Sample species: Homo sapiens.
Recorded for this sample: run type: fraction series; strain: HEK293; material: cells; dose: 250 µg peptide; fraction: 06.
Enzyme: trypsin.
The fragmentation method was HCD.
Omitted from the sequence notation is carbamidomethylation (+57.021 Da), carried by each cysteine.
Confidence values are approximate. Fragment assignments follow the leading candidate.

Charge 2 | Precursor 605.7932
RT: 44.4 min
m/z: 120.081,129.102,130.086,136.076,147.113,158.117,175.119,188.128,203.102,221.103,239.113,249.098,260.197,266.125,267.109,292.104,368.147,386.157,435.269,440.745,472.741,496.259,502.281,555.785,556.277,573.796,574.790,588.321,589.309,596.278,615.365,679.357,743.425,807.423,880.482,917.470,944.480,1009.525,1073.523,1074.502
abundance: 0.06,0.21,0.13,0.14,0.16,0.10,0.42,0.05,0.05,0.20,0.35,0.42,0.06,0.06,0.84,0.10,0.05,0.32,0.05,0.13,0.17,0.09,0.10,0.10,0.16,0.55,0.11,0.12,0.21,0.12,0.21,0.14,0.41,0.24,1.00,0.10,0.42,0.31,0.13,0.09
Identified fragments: {"175.119": "y(1)+", "239.113": "a(2)+", "249.098": "b(2)-H2O+", "267.109": "b(2)+", "386.157": "b(3)-H2O+", "440.745": "y(7)-CH4SO++", "472.741": "y(7)++", "502.281": "y(4)-CH4SO+", "573.796": "precursor-CH4SO++", "615.365": "y(5)-CH4SO+", "679.357": "y(5)+", "743.425": "y(6)-CH4SO+", "807.423": "y(6)+", "880.482": "y(7)-CH4SO+", "944.480": "y(7)+", "1009.525": "y(8)-CH4SO+", "1073.523": "y(8)+"}
Proposed peptide: HEHQLM[Oxidation]LMR (prob. 65%) or HEHQLMLM[Oxidation]R (prob. 35%)
Localization is not certain.
Protein: Paraspeckle component 1 (PSPC1, Q8WXF1) | Location: 313-321 | Precursor neutral mass: 1209.572 Da